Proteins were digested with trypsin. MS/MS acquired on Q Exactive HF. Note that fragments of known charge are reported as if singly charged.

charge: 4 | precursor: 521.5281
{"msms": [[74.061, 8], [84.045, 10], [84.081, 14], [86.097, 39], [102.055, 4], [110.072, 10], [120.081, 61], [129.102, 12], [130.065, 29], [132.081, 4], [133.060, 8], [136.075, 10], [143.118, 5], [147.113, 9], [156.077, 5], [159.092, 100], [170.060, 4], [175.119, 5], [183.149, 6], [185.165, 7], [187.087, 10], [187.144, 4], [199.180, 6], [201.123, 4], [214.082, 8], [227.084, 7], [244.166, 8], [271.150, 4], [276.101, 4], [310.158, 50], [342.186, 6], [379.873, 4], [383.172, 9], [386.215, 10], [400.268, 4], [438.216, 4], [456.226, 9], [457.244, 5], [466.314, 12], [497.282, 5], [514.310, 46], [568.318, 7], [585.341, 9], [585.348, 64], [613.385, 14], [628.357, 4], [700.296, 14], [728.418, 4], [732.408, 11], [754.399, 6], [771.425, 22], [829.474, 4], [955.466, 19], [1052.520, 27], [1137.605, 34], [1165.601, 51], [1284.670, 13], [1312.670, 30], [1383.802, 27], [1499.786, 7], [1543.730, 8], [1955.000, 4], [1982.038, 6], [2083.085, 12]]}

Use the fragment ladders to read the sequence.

Precursor neutral mass is 2082.083 Da (m/z 521.5281, charge state 4+).

The y series goes from the C-terminus, and its starting value is water plus a proton (19.018):
y1 147.113: +128.095 = K
y2 244.166: +97.053 = P
y3 400.268: +156.102 = R
y4 514.310: +114.042 = N
y5 585.348: +71.038 = A
y6 771.425: +186.077 = W
y ion 1383.802: +612.377 = a gap, not read here
y ion 1982.038: +598.236 = a gap, not read here
Going from the last y ion to the whole peptide (MH+): 101.05 = T

b ions read from the N-terminal end; the starting point is a proton (1.007):
b ion 456.226: +455.219 = a gap, not read here
b ion 700.296: +244.070 = possibly D + E, or M(+15.99) + P
b ion 955.466: +255.170 = possibly R + V
b ion 1052.520: +97.054 = P
b ion 1165.601: +113.081 = L/I
b ion 1312.670: +147.069 = F

Joining the ladders at b 456.226 and y 1982.038: 354.17 = K(+226.08)

That gives TK(bio)<gap 244.070><gap 255.170>PLFWANRPK; these steps do not settle the rest. Each L may be isoleucine.

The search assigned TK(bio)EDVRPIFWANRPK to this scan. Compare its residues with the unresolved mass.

244.070 Da is ED, whose residues add up to 244.070.
255.170 Da is VR, whose residues add up to 255.170.
The peptide's calculated mass is 2082.083 Da.

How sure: 0.90
What each peak is: 147.11 = y1, 74.06 = y1^2, 244.17 = y2, 400.27 = y3, 514.31 = y4, 585.35 = y5, 771.43 = y6, 386.22 = y6^2, 1383.80 = y11, 1982.04 = y14, 456.23 = b2, 700.30 = b4, 955.47 = b6, 1052.52 = b7, 1165.60 = b8, 1312.67 = b9, 129.10 = y1-18, 497.28 = y4-17, 568.32 = y5-17, 754.40 = y6-17, 438.22 = b2-18, 1137.61 = a8, 1284.67 = a9, 2083.09 = prec, 271.15 = internal NR, 342.19 = internal ANR, 466.31 = internal VRPI, 84.05 = immonium E-18, 84.08 = immonium K-17, 86.10 = immonium L/I, 102.06 = immonium E, 120.08 = immonium F, 159.09 = immonium W